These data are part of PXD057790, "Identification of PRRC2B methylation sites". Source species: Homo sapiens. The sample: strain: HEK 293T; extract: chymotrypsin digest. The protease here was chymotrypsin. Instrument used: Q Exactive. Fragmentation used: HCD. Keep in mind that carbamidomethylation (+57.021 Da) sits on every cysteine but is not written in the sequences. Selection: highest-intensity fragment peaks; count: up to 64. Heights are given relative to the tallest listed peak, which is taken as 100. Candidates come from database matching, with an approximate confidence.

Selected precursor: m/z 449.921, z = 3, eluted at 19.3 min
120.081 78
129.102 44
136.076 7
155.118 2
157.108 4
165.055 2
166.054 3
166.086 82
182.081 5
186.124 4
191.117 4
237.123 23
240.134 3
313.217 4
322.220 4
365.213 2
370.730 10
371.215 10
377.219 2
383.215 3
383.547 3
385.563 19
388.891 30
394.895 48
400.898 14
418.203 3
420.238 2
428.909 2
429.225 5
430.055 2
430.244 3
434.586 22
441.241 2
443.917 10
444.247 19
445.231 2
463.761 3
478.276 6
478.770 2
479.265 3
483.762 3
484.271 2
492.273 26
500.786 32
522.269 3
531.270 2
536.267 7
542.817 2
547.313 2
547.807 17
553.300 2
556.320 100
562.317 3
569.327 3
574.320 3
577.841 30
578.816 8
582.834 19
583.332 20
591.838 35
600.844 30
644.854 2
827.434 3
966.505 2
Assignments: {"y1": 166.086, "y2": 237.123, "y5": 479.265, "y5++": 240.134, "b5++": 313.217, "b6++": 370.730, "b8++": 463.761, "b9++": 492.273, "b10++": 556.320, "b11++": 591.838, "b9-NH3": 966.505, "b9-NH3++": 483.762, "b10-H2O++": 547.313, "b10-NH3++": 547.807, "b11-H2O++": 582.834, "prec-H2O+++": 443.917, "prec-NH3+++": 444.247, "int GK": 186.124, "imm. F": 120.081, "b11-H2O++ isotope": 583.332}
Possible identities:
1. RKIARDEGGKAF	confident, 99%
Modifications: none
Explained intensity: 54%
Backbone bonds with an ion: 7 of 11
Protein: ADP/ATP translocase 2 (SLC25A5, P05141)
Position in protein: 259-270
Precursor neutral mass: 1346.741 Da
Residues whose order the peaks leave open: R1-R5